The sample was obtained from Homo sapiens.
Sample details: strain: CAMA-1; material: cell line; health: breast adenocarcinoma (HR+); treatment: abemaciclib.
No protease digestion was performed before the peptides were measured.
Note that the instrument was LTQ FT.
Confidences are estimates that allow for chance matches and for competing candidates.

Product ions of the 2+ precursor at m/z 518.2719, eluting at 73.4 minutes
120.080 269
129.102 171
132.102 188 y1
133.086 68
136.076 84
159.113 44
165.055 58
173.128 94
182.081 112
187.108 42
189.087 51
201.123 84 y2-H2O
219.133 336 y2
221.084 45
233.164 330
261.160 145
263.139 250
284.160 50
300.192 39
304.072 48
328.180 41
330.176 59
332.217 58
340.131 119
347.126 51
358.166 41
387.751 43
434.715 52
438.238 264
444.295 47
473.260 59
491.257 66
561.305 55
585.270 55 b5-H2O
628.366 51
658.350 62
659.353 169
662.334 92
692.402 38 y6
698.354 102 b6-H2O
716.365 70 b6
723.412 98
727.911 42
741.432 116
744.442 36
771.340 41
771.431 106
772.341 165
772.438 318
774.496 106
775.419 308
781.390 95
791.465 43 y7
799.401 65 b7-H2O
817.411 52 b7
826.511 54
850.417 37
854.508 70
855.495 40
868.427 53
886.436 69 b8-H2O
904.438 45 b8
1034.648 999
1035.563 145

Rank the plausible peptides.
- EDVKMITSL	99%

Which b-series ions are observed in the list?
b6, b7 and b8.

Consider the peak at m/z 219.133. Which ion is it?
The peak at m/z 219.133 is assigned to y2, which represents the last 2 residues (SL), charge 1+.

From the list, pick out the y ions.
y1, y2, y6 and y7.